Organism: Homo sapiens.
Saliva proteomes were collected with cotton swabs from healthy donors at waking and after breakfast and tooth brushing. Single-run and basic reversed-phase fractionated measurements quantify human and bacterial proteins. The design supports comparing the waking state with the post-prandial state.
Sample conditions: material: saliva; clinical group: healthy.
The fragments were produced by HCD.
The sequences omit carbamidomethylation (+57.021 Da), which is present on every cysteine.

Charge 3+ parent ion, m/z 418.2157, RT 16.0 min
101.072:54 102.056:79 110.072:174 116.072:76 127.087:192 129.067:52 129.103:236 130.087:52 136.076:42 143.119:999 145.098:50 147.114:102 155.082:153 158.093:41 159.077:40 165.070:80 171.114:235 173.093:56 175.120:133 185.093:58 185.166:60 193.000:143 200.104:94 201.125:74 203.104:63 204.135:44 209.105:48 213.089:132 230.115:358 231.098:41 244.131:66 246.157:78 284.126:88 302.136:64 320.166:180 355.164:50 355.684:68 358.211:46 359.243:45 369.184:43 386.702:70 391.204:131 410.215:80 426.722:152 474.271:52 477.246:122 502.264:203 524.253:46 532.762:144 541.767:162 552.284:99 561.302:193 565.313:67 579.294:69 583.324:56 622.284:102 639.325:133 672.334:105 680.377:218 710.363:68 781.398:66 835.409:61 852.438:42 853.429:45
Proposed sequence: AVETAAAHGSKPN
Confidence: very strong
Formula: C52H85N17O19; Error: +3.6 ppm; Share of listed intensity explained: 61%; Protein: Protein-glutamine gamma-glutamyltransferase K (TGM1, P22735); Organism: Homo sapiens; Neutral mass: 1251.625 Da; Stretches of unproven order: A1-V2, G9-S10, P12-N13
Annotated peaks: 230.12 is y2 | 358.21 is y3 | 502.26 is y5 | 639.33 is y6 | 320.17 is y6^2+ | 710.36 is y7 | 355.68 is y7^2+ | 781.40 is y8 | 391.20 is y8^2+ | 852.44 is y9 | 426.72 is y9^2+ | 477.25 is y10^2+ | 541.77 is y11^2+ | 171.11 is b2 | 213.09 is y2-17 | 835.41 is y9-17 | 532.76 is y11-18^2+ | 552.28 is b12-17^2+ | 143.12 is a2 | 145.10 is internal-TA-28 | 155.08 is internal-TA-18 | 173.09 is internal-TA | 203.10 is internal-ET-28 | 209.11 is internal-AH | 231.10 is internal-ET | 244.13 is internal-TAA | 284.13 is internal-ETA-18 | 302.14 is internal-ETA | 410.22 is internal-HGSK | 102.06 is immonium E | 110.07 is immonium H